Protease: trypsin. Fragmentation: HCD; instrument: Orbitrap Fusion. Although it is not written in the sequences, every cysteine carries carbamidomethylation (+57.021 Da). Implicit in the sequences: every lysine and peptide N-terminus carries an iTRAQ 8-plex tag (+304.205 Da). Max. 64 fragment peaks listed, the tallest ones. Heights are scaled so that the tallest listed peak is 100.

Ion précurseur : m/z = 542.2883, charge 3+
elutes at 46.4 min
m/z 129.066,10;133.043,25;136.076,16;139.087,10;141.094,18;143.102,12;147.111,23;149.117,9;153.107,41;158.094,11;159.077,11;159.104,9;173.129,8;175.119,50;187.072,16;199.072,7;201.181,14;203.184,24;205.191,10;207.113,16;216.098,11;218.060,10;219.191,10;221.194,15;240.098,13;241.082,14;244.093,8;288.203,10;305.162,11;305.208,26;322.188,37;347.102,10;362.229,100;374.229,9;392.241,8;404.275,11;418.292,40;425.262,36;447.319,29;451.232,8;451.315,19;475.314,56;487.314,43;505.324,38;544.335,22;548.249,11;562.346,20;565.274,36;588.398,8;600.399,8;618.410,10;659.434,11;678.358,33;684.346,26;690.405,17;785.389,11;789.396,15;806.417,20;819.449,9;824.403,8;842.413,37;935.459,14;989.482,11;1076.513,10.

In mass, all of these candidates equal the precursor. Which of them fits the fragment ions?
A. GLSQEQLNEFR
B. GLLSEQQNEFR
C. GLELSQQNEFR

A
Count of matched b and y ions: 12 for A, 7 for B and 6 for C.

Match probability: 99%
Assigned peaks: 175.119: y1; 322.188: y2; 451.232: y3; 565.274: y4; 678.358: y5; 806.417: y6; 935.459: y7; 362.229: b1; 475.314: b2; 562.346: b3; 690.405: b4; 819.449: b5; 158.094: y1-NH3; 305.162: y2-NH3; 548.249: y4-NH3; 789.396: y6-NH3; 544.335: b3-H2O; 447.319: a2; 216.098: internal SQ; 244.093: internal NE